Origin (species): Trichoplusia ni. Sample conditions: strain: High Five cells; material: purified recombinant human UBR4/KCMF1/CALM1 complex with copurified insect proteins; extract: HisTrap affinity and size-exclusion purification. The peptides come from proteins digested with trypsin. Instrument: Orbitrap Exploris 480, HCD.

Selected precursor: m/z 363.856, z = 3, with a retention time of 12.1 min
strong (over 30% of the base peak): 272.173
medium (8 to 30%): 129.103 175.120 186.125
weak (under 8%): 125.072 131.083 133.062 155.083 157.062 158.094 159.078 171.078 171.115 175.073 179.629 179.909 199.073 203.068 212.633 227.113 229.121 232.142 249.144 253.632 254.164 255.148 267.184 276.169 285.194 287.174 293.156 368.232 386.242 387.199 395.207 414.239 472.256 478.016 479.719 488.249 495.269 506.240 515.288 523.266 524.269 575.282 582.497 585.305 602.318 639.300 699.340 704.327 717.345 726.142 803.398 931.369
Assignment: TGKVESTDPR, probability 99%
PTMs: none
Molecular formula: C44H76N14O18
Backbone bonds with an ion: 8 of 9
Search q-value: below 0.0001
From protein: Protein 4.1 homolog isoform X1 (LOC113494423, A0A7E5VJS5)
Protein positions: 1270-1279
Fragment ions:
| m/z | ion |
|---|---|
| 131.08 | a2 |
| 158.09 | y1-NH3 |
| 159.08 | b2 |
| 175.12 | y1 |
| 186.13 | int(GK) |
| 229.12 | int(VE) |
| 249.14 | b5-H2O++ |
| 254.16 | y2-H2O |
| 255.15 | y2-NH3 |
| 272.17 | y2 |
| 285.19 | int(GKV) |
| 287.17 | b3 |
| 368.23 | b4-H2O |
| 386.24 | b4 |
| 387.20 | y3 |
| 414.24 | int(GKVE) |
| 488.25 | y4 |
| 515.29 | b5 |
| 575.28 | y5 |
| 602.32 | b6 |
| 704.33 | y6 |
| 803.40 | y7 |